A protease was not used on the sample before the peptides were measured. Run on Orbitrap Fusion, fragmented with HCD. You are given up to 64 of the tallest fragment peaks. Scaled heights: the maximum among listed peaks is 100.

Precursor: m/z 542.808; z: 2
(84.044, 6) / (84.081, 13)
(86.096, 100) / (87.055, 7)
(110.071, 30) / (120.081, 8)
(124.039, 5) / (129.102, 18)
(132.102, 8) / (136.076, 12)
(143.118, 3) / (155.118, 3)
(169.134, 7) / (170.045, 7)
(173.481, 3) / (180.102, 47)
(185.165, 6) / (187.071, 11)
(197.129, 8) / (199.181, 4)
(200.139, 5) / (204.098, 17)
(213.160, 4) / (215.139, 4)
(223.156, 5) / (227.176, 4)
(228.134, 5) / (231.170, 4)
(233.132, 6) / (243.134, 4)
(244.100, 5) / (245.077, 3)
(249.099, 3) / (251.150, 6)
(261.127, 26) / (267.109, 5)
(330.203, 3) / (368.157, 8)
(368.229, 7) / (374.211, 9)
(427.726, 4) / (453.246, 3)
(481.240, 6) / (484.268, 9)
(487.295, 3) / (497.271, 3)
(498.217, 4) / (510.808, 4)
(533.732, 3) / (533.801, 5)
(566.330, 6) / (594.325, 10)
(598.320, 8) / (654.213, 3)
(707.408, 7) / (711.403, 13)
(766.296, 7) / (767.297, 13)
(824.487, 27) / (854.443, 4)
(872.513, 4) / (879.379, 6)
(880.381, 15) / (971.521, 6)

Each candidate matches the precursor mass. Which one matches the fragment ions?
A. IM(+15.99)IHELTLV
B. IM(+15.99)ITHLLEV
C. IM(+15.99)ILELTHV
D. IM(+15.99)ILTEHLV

D, sequence IM(+15.99)ILTEHLV. Number of matched b and y ions: 9 for A, 6 for B, 8 for C and 13 for D.

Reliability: 0.99
Peak assignments:
84.044  Imm-E-H2O
86.096  Imm-L/I
110.071  Imm-H
197.129  b2-CH4SO
199.181  int IL-CO
213.160  y2-H2O
215.139  int LT
223.156  int HL-CO
227.176  int IL
231.170  y2
233.132  a2
249.099  int EH-H2O
251.150  int HL
261.127  b2
267.109  int EH
368.157  int TEH
368.229  y3
374.211  b3
427.726  b7++
481.240  int LTEH
484.268  b8++
487.295  b4
497.271  y4
510.808  precursor-CH4SO++
533.801  precursor-H2O++
598.320  y5
711.403  y6
824.487  y7
854.443  b7
971.521  y8